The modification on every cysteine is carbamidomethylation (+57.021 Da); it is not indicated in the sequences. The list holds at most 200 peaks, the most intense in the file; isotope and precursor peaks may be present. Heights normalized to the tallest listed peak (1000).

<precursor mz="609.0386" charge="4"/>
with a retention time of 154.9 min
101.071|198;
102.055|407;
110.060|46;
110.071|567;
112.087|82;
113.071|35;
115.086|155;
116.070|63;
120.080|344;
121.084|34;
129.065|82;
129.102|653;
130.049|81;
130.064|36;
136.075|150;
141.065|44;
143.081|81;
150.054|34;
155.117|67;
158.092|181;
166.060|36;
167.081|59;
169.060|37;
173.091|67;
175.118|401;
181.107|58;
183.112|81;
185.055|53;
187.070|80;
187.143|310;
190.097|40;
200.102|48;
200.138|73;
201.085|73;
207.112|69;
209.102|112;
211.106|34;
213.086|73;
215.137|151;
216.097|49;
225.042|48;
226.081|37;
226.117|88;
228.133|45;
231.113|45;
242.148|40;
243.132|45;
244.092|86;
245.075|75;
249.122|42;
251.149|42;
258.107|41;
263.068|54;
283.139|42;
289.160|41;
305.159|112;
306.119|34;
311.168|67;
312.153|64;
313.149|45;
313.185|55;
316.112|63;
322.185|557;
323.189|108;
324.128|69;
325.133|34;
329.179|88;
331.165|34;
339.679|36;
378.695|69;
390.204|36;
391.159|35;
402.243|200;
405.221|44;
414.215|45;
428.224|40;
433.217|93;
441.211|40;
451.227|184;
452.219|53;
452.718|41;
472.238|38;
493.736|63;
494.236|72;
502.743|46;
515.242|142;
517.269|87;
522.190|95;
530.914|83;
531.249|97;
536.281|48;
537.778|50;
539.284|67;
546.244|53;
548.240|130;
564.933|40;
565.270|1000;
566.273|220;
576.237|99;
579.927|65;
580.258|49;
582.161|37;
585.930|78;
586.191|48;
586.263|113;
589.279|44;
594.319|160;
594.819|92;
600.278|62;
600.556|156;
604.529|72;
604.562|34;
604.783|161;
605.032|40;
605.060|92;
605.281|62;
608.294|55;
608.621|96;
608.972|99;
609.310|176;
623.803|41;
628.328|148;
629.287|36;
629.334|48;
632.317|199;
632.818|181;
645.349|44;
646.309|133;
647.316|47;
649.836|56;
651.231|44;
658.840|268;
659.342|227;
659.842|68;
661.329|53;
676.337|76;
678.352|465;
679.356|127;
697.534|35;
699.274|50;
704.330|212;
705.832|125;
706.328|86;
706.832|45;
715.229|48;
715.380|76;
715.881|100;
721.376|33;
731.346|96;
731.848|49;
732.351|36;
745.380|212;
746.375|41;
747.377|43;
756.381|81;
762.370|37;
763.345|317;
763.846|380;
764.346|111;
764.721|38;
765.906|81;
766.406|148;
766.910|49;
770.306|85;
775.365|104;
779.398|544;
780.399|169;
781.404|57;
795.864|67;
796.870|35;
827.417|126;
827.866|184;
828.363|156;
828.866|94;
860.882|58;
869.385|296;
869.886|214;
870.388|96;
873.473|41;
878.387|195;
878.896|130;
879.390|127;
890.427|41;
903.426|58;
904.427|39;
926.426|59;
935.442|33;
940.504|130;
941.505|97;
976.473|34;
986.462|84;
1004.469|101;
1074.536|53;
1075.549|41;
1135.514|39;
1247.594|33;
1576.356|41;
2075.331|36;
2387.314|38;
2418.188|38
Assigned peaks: {"101.071": "imm Q", "102.055": "imm E", "110.071": "imm H", "112.087": "imm R-NH3", "120.080": "imm F", "121.084": "imm F M+1", "158.092": "y1-NH3", "169.060": "internal EG-H2O", "173.091": "internal AE-CO", "175.118": "y1", "181.107": "internal HA-CO", "183.112": "b2-NH3", "187.070": "internal EG", "187.143": "internal TL-CO", "200.102": "internal QA", "200.138": "b2", "201.085": "internal AE", "209.102": "internal HA", "215.137": "internal TL", "216.097": "internal NE-CO", "226.081": "internal NE-H2O", "226.117": "y3 2+", "228.133": "internal LN", "242.148": "internal LQ", "243.132": "internal EL", "244.092": "internal NE", "245.075": "internal DE", "249.122": "b5-H2O 2+", "251.149": "internal IH", "258.107": "internal AEG", "263.068": "internal DM(ox)", "283.139": "y4 2+", "305.159": "y2-NH3", "311.168": "b3-H2O", "312.153": "b3-NH3", "313.185": "internal LQA", "316.112": "internal EGE", "322.185": "y2", "323.189": "y2 M+1", "324.128": "internal HAD", "325.133": "internal HAD M+1", "329.179": "b3", "331.165": "y5-NH3 2+", "339.679": "y5 2+", "378.695": "b7 2+", "390.204": "y6 2+", "391.159": "internal NEF", "414.215": "b8 2+", "433.217": "y3-H2O", "451.227": "y3", "515.242": "b5", "539.284": "b10 2+", "548.240": "y4-NH3", "565.270": "y4", "566.273": "y4 M+1", "585.930": "b16 3+", "586.263": "b16 3+ M+1", "604.529": "prec-H2O 4+", "604.783": "prec-NH3 4+", "605.032": "prec-NH3 4+ M+1", "605.281": "prec-NH3 4+ M+2", "623.803": "b12-NH3 2+", "628.328": "b6", "629.334": "b6 M+1", "632.317": "b12 2+", "632.818": "b12 2+ M+1", "661.329": "y5-NH3", "678.352": "y5", "679.356": "y5 M+1", "705.832": "b13 2+", "706.328": "b13 2+ M+1", "706.832": "b13 2+ M+2", "756.381": "b7", "762.370": "y6-NH3", "763.345": "b14 2+", "763.846": "b14 2+ M+1", "764.346": "b14 2+ M+2", "779.398": "y6", "780.399": "y6 M+1", "781.404": "y6 M+2", "827.417": "b8", "827.866": "b15 2+", "828.363": "b15 2+ M+1", "828.866": "b15 2+ M+2", "869.385": "b16-H2O 2+", "869.886": "b16-H2O 2+ M+1", "870.388": "b16-H2O 2+ M+2", "878.387": "b16 2+", "878.896": "b16 2+ M+1", "879.390": "b16 2+ M+2", "890.427": "y7-H2O", "926.426": "b17-NH3 2+", "940.504": "b9", "941.505": "b9 M+1"}
Interpretation: KAEGELQAIHADM(ox)DETLNEFR [0.99]
Modifications: oxidation on M13
Chemical formula: C102H161N29O38S
Theoretical neutral mass: 2432.1278 Da
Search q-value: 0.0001
Residues the ladder does not order: K1-A2, G4-E5, A11-D12
Likely co-fragmented peptide: AAERFEAQTIELSNKVEDLNR [z=4] - b2 143.081, y2 289.160, y3 402.243, b4 428.224, y4 517.269, y5 646.309, b6 704.330, y6 745.380, b7 775.365, y7 873.473, b8 903.426, b9 1004.469

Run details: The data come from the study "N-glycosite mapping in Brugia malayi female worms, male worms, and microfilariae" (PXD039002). Material from Brugia malayi was analysed. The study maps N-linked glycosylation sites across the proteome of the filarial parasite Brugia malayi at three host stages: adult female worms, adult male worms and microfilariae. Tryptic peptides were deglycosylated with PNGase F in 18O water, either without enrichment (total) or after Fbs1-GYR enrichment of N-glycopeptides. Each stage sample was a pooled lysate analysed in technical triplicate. Sample details: material: whole worms; time: adult male; treatment: PNGase F deglycosylation in 18O water; extract: total tryptic peptides (no enrichment). The proteins were cleaved with trypsin. For these measurements the instrument was Q Exactive.